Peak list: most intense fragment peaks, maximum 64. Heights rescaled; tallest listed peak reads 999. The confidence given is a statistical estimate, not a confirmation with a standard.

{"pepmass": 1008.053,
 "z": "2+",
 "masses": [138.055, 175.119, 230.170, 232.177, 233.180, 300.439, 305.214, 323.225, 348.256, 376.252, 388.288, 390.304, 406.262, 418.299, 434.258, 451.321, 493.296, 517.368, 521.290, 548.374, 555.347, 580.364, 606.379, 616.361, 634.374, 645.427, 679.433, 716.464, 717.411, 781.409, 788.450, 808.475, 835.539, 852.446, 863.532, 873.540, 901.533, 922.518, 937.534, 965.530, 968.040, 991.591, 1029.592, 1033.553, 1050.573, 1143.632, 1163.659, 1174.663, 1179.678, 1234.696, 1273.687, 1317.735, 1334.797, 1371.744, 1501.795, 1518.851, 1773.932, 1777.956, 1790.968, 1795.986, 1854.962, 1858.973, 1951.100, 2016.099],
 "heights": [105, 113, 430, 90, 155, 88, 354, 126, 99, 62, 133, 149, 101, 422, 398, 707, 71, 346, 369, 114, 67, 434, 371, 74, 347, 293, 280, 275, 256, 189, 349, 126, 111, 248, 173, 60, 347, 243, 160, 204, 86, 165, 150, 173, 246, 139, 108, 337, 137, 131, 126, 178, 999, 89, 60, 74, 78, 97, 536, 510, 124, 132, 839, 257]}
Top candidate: [+304.2071]-Q[+0.9840]SIM[+15.9949]AIQNEVEK[+304.2071], 99%
Modifications: a TMTpro tag on the N-terminus, deamidation on Q1, oxidation on M4 and a TMTpro tag on K12; Theoretical neutral mass: 2014.0902 Da; Backbone bonds with an ion: 11 of 11; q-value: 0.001; Protein match: Alpha-actinin-2 (ACTN2, P35609); Order taken from the database: none
Assignments: 305.214 (whole tag) | 406.262 (a1+) | 434.258 (b1+) | 451.321 (y1+) | 493.296 (a2+) | 521.290 (b2+) | 580.364 (y2+) | 606.379 (a3+) | 616.361 (b3-H2O+) | 634.374 (b3+) | 679.433 (y3+) | 717.411 (b4-CH4SO+) | 781.409 (b4+) | 788.450 (b5-CH4SO+) | 808.475 (y4+) | 852.446 (b5+) | 901.533 (b6-CH4SO+) | 922.518 (y5+) | 937.534 (a6+) | 965.530 (b6+) | 1029.592 (b7-CH4SO+) | 1033.553 (y6-NH3+) | 1050.573 (y6+) | 1143.632 (b8-CH4SO+) | 1163.659 (y7+) | 1234.696 (y8+) | 1317.735 (y9-CH4SO+) | 1371.744 (b10-CH4SO+)

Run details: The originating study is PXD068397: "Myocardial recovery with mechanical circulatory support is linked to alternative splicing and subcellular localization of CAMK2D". Biological source: Homo sapiens. Proteolysis was carried out with trypsin. Which instrument? Q Exactive HF-X. The peak lists were processed by MaxQuant, which moves fragments of known charge to their 1+ m/z.